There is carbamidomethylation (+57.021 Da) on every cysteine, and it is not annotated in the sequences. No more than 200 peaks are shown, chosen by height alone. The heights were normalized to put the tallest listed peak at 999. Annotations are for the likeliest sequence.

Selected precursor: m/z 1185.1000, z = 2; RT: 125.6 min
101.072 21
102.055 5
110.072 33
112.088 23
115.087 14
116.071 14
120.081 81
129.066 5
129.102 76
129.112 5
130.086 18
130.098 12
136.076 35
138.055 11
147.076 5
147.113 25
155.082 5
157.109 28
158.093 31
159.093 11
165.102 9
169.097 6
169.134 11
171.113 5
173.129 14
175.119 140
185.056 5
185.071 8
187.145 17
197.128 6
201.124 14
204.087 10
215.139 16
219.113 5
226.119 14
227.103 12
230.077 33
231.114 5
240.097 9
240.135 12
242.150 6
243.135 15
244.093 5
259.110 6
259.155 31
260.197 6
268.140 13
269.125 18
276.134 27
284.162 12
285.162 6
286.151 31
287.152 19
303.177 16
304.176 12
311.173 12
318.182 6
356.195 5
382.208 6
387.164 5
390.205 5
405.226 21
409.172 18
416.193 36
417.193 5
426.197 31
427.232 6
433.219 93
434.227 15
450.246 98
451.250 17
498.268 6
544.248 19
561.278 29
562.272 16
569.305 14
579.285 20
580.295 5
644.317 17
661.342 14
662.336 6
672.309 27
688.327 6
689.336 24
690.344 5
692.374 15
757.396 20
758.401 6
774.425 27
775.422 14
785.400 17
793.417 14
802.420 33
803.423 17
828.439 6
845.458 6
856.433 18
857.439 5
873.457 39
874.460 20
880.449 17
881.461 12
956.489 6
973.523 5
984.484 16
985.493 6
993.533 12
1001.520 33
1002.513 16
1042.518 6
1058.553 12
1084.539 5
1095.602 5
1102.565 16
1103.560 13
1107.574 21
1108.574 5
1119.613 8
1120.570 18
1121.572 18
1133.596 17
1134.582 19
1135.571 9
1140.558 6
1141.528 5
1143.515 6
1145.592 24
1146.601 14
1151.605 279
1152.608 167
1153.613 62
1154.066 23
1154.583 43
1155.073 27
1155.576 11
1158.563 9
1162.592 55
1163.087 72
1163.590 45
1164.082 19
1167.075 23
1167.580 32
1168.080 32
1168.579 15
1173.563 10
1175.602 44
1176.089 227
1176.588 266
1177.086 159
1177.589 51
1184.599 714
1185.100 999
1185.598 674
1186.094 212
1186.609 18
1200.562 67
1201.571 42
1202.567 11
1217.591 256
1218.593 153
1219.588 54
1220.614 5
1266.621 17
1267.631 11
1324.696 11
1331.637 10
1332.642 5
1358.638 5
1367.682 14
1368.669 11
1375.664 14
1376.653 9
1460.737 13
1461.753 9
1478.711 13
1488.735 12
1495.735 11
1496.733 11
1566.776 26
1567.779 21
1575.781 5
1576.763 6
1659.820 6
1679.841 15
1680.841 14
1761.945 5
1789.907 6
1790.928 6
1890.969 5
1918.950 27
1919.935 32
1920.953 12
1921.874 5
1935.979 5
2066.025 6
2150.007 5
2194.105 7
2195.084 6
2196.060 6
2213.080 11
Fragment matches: prec++ isotope (1185.100) | prec++ (1184.599) | prec++ 2nd isotope (1185.598) | y(10) (1151.605) | prec-NH3++ isotope (1176.588) | b(10) (1217.591) | prec-NH3++ (1176.089) | prec++ 3rd isotope (1186.094) | y(10) isotope (1152.608) | prec-NH3++ 2nd isotope (1177.086) | b(10) isotope (1218.593) | y(1) (175.119) | y(3) (450.246) | b(3) (433.219) | immonium F (120.081) | b(10)-NH3 (1200.562) | y(10) 2nd isotope (1153.613) | b(10) 2nd isotope (1219.588) | prec-NH3++ 3rd isotope (1177.589) | prec-H2O++ (1175.602) | b(10)-NH3 isotope (1201.571) | b(7) (873.457) | b(3)-NH3 (416.193) | b(8) (1001.520) | b(6) (802.420) | y(1)-NH3 (158.093) | y(2)-NH3 (286.151) | b(4) (561.278) | y(1)-H2O (157.109) | int FQ (276.134) | b(17) (1918.950) | a(6) (774.425) | b(5)-NH3 (672.309) | y(14) (1566.776) | b(5) (689.336) | immonium R-NH3 (112.088) | y(14) isotope (1567.779) | a(3) (405.226) | immonium Q (101.072) | b(7) isotope (874.460) | y(4) (579.285) | b(4)-NH3 (544.248) | y(10)-NH3 (1134.582) | b(7)-NH3 (856.433) | b(6)-NH3 (785.400) | y(7) (880.449) | y(10)-H2O (1133.596) | b(6) isotope (803.423) | y(11) (1266.621) | y(3) isotope (451.250) | int TL-CO (187.145) | int TL (215.139) | b(9) (1102.565) | y(2) (303.177) | b(8)-NH3 (984.484) | int LE (243.135) | b(3) isotope (434.227) | y(5) (692.374) | int LS-CO (173.129) | a(5) (661.342) | int LS (201.124) | b(12) (1375.664) | y(12) (1367.682) | a(6) isotope (775.422) | y(6) (793.417) | b(9) isotope (1103.560) | y(13)-NH3 (1478.711) | y(8) (993.533) | b(2) (304.176) | b(13) (1488.735) | y(13) isotope (1496.733) | y(13) (1495.735) | b(10)-NH3 2nd isotope (1202.567) | y(11) isotope (1267.631) | int TL-H2O (197.128) | a(7) (845.458) | b(16) (1789.907) | b(12)++ (688.327) | b(18) (2066.025) | int QL (242.150) | b(8)-NH3 isotope (985.493) | b(14) (1575.781) | b(12)-NH3 (1358.638) | y(17) (1935.979) | a(1) (129.112) | immonium E (102.055) | b(3)-NH3 isotope (417.193) | b(5) isotope (690.344) | int LEF (390.205) | a(8) (973.523) | b(7)-NH3 isotope (857.439)
Match: RFEQQLAQTDGTLSTLEFQR at M+1
Reliability: fairly confident, 90%
Modified residues: none
Elemental formula: C102H162N30O35
Theoretical neutral mass: 2367.1819 Da
Share of listed intensity explained: 79%
Cleavages seen: 17 of 19
Organism: Homo sapiens
Neutral mass: 2368.185 Da (M+1 peak)

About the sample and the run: Taxonomy: Homo sapiens. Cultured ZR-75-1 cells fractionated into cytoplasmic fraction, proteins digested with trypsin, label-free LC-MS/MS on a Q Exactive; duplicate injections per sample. Sample conditions: strain: ZR-75-1; material: cultured breast cancer cells; health: breast carcinoma cell line; method: label-free LC-MS/MS, Q Exactive. Digested with trypsin. Fragmentation type: HCD.